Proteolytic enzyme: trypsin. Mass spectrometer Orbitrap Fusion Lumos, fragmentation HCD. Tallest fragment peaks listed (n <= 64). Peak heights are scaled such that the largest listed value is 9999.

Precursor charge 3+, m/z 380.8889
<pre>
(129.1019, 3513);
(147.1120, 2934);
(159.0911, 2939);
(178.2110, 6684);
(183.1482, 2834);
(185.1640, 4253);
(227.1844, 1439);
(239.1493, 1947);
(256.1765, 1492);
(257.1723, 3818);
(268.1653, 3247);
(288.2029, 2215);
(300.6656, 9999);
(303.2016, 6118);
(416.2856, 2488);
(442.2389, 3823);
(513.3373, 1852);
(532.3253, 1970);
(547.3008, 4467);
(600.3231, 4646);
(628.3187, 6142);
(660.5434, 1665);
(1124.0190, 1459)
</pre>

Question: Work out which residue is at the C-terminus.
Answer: K, lysine.

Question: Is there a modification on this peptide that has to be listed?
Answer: The answer is no.

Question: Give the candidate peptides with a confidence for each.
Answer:
1. VREGWPIGVK 99%

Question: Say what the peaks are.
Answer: y(1)-18 = 129.10, y(1) = 147.11, W immonium = 159.09, b(2)-17 = 239.15, b(2) = 256.18, y(5)^2+ = 257.17, int. PIG = 268.17, y(3) = 303.20, y(4) = 416.29, b(4) = 442.24, y(5) = 513.34, a(5) = 600.32, b(5) = 628.32

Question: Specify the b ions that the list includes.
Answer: b2, b4 and b5.

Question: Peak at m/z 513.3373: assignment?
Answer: The signal at m/z 513.3373 corresponds to y(5), namely the last 5 residues (PIGVK), charge 1+.

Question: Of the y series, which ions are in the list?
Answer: y1, y3, y4 and y5.